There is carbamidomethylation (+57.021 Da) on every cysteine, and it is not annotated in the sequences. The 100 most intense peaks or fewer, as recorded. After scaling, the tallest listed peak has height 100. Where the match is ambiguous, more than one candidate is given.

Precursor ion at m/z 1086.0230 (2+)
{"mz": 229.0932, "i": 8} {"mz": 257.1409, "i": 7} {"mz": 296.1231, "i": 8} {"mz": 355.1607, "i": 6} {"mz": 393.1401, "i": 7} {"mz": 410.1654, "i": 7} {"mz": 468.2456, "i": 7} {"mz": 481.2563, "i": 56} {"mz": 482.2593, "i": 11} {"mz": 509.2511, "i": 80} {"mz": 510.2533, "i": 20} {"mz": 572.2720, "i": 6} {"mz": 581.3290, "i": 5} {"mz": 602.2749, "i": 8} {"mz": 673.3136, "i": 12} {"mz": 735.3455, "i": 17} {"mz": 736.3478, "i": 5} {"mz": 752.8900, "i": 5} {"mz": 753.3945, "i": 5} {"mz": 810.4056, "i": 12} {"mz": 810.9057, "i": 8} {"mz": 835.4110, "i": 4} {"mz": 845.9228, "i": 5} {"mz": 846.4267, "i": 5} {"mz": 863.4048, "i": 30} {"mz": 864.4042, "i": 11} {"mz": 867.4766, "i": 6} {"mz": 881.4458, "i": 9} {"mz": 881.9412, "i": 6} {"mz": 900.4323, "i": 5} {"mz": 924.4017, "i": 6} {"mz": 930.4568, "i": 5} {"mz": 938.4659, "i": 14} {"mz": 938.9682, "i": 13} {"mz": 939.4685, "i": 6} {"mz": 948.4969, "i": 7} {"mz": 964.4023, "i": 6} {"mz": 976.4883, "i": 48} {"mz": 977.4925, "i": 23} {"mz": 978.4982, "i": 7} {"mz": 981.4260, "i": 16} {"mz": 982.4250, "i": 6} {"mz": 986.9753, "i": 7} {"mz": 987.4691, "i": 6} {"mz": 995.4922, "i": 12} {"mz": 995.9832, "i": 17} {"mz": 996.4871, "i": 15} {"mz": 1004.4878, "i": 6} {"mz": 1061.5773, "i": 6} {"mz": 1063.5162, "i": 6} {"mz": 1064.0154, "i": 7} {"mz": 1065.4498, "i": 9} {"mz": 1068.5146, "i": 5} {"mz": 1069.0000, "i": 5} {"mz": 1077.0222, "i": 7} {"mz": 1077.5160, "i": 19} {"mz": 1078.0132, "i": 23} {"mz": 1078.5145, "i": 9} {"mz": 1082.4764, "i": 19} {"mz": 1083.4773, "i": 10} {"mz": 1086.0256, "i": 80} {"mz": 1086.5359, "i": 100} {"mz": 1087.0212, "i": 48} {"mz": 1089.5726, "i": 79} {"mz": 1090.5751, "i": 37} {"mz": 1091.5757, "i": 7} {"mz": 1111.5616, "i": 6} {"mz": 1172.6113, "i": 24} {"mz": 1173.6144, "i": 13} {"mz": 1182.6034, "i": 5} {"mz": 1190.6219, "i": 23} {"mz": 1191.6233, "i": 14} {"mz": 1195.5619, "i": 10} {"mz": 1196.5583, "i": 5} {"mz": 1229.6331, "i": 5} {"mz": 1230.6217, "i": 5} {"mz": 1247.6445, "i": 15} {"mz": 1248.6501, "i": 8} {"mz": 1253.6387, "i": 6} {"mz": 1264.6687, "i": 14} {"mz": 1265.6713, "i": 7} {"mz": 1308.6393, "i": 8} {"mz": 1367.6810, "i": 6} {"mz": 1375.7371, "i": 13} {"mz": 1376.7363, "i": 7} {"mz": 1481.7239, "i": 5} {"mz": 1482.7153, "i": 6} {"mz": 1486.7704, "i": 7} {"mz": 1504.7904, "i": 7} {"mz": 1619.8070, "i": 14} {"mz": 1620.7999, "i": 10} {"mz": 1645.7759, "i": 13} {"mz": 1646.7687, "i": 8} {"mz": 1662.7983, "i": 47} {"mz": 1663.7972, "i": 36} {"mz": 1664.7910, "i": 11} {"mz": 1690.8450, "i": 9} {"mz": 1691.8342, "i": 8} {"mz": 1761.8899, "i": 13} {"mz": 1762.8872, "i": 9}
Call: (-17.03)-QLFHPEQLITGKEDAANNY (80%) / (-17.03)-QIFHPEQLITGKEDAANNY (15%)
Assignments for the leading candidate: 229.0932 -> internal NN, 296.1231 -> y2, 355.1607 -> b3-NH3, 393.1401 -> y3-NH3, 410.1654 -> y3, 468.2456 -> internal PEQL, 481.2563 -> a4, 482.2593 -> a4 iso1, 509.2511 -> b4, 510.2533 -> b4 iso1, 581.3290 -> internal PEQLI, 735.3455 -> b6, 736.3478 -> b6 iso1, 752.8900 -> b13 2+, 753.3945 -> b13 2+ iso1, 810.4056 -> b14 2+, 810.9057 -> b14 2+ iso1, 835.4110 -> a7, 845.9228 -> b15 2+, 846.4267 -> b15 2+ iso1, 863.4048 -> b7, 864.4042 -> b7 iso1, 881.4458 -> b16 2+, 881.9412 -> b16 2+ iso1, 900.4323 -> y16 2+, 924.4017 -> y8, 938.4659 -> b17 2+, 938.9682 -> b17 2+ iso1, 939.4685 -> b17 2+ iso2, 948.4969 -> a8, 964.4023 -> y9-NH3, 976.4883 -> b8, 977.4925 -> b8 iso1, 978.4982 -> b8 iso2, 981.4260 -> y9, 982.4250 -> y9 iso1, 986.9753 -> b18-NH3 2+, 987.4691 -> b18-NH3 2+ iso1, 995.4922 -> b18 2+, 1061.5773 -> a9, 1065.4498 -> y10-NH3, 1077.0222 -> precursor-H2O 2+, 1077.5160 -> precursor-NH3 2+, 1078.0132 -> precursor-NH3 2+ iso1, 1078.5145 -> precursor-NH3 2+ iso2, 1082.4764 -> y10, 1083.4773 -> y10 iso1, 1086.0256 -> precursor 2+, 1086.5359 -> precursor 2+ iso1, 1089.5726 -> b9, 1090.5751 -> b9 iso1, 1091.5757 -> b9 iso2, 1172.6113 -> b10-H2O, 1173.6144 -> b10-H2O iso1, 1190.6219 -> b10, 1191.6233 -> b10 iso1, 1195.5619 -> y11, 1196.5583 -> y11 iso1, 1229.6331 -> b11-H2O, 1247.6445 -> b11, 1248.6501 -> b11 iso1, 1308.6393 -> y12, 1375.7371 -> b12, 1376.7363 -> b12 iso1, 1486.7704 -> b13-H2O, 1504.7904 -> b13, 1619.8070 -> b14, 1620.7999 -> b14 iso1, 1645.7759 -> y15-NH3, 1646.7687 -> y15-NH3 iso1, 1662.7983 -> y15, 1663.7972 -> y15 iso1, 1664.7910 -> y15 iso2, 1690.8450 -> b15, 1691.8342 -> b15 iso1, 1761.8899 -> b16, 1762.8872 -> b16 iso1

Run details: The sample is from Homo sapiens. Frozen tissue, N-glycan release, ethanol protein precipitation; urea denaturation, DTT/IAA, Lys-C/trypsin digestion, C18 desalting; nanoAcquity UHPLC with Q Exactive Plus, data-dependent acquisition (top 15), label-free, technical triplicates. Sample details: material: lung tissue; clinical group: lung adenocarcinoma tumor; method: nanoLC-MS/MS, Q Exactive Plus, data-dependent, label-free. Fragmentation technique: HCD.